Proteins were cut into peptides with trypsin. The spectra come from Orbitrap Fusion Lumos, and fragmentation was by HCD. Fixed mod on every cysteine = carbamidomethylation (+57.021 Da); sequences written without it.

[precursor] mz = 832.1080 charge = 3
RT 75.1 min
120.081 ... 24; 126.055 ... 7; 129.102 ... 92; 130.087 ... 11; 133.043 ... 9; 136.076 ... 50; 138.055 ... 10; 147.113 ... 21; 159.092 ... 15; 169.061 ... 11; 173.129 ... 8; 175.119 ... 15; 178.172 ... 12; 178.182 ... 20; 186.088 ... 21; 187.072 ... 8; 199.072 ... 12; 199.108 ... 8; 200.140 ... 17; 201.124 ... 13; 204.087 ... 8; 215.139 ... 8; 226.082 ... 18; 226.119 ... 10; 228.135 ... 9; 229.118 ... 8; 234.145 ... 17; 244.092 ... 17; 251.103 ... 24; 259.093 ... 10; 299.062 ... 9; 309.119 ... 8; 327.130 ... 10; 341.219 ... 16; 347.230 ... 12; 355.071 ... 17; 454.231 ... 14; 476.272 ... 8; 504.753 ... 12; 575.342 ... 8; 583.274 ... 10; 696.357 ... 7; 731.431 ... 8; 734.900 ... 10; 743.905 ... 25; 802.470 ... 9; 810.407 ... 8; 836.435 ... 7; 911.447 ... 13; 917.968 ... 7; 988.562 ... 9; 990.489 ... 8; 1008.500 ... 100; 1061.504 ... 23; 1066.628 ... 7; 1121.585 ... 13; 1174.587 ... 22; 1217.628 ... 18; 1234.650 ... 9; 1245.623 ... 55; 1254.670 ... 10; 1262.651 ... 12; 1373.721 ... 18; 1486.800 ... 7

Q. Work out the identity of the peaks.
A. 1008.500: y9, 129.102: y1-18, 1245.623: b11, 136.076: immonium Y, 743.905: b13(2+), 251.103: internal-YS, 1061.504: b9, 1174.587: b10, 147.113: y1, 186.088: b2, 1373.721: b12, 1217.628: a11, 200.140: internal-AK, 234.145: y2, 454.231: y4, 1121.585: y10, 911.447: y8, 504.753: y9(2+), 130.087: y1-17, 169.061: b2-17, 734.900: b13-18(2+), 583.274: y5, 259.093: internal-EE, 228.135: internal-NL, 187.072: internal-EG, 990.489: y9-18, 810.407: y7, 199.108: y3(2+), 696.357: y6, 1486.800: b13

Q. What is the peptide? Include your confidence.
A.
* ANYNALREELAKIPTNLEGYSK - 99%

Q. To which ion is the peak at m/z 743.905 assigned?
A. The peak at m/z 743.905 comes from b13(2+), that is, the first 13 residues (ANYNALREELAKI), charge 2+.

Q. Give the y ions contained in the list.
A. y1, y2, y3, y4, y5, y6, y7, y8, y9 and y10.

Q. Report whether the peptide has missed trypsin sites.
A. 2 altogether: after R7 and K12.

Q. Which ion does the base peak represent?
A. That's y9 at m/z 1008.500, in other words the last 9 residues (PTNLEGYSK), charge 1+.